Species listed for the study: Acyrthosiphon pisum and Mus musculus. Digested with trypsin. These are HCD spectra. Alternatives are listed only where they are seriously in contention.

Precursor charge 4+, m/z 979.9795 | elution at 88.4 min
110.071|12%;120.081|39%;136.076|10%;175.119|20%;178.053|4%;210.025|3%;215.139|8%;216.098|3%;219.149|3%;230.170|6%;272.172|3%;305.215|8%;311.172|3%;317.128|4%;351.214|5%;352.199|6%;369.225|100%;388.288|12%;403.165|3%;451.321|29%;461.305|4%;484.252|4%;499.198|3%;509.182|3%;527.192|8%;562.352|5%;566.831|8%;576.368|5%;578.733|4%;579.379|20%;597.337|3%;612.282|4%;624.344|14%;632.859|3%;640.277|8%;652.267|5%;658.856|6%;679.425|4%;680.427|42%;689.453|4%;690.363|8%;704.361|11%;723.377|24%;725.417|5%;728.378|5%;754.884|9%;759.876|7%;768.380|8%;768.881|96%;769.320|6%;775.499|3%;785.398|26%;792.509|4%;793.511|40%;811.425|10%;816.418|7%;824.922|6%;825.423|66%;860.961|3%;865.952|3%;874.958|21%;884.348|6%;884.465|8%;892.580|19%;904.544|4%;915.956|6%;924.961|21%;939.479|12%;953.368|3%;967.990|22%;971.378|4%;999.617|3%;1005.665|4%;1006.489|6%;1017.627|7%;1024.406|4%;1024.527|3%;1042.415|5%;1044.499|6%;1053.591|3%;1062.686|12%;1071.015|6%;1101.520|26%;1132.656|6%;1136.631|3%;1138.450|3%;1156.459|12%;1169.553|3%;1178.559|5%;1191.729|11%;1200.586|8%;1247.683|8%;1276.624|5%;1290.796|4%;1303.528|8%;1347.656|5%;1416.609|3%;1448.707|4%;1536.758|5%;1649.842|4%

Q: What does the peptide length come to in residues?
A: 31 amino acid residues.

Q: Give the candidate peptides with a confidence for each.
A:
1. EEMHLEDSANFIK(+304.21)YETNLTFVGC(+57.02)VGMLDPPR	very strong

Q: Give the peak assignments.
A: 369.23 y_3, 120.08 imm(F), 785.40 y_7, 1101.52 y_10, 924.96 b_13(2+), 175.12 y_1, 110.07 imm(H), 1156.46 b_10, 136.08 imm(Y), 305.22 intact tag, 527.19 b_4, 884.47 y_8, 1303.53 b_11, 1200.59 y_11, 640.28 b_5, 215.14 int. LT, 1044.50 y_9, 1071.02 b_15(2+), 1006.49 b_14(2+), 884.35 b_7, 769.32 b_6, 352.20 y_3-NH3, 915.96 b_13-H2O(2+), 725.42 int. K(+304.21)YE, 1042.42 b_9, 1347.66 y_12, 652.27 b_11(2+), 1178.56 b_17(2+), 1276.62 b_19-H2O(2+), 351.21 y_3-H2O, 728.38 y_6, 484.25 y_4, 578.73 b_10(2+), 1448.71 y_13, 1024.41 b_9-H2O, 971.38 b_8, 612.28 a_5, 317.13 int. VGC(+57.02), 216.10 int. TN, 1416.61 b_12, 597.34 y_5, 499.20 a_4, 1169.55 b_17-H2O(2+), 272.17 y_2, 509.18 b_4-H2O, 1138.45 b_10-H2O, 953.37 b_8-H2O

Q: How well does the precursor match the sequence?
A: With a calculated m/z of 979.9774, the error comes to +2.1 ppm.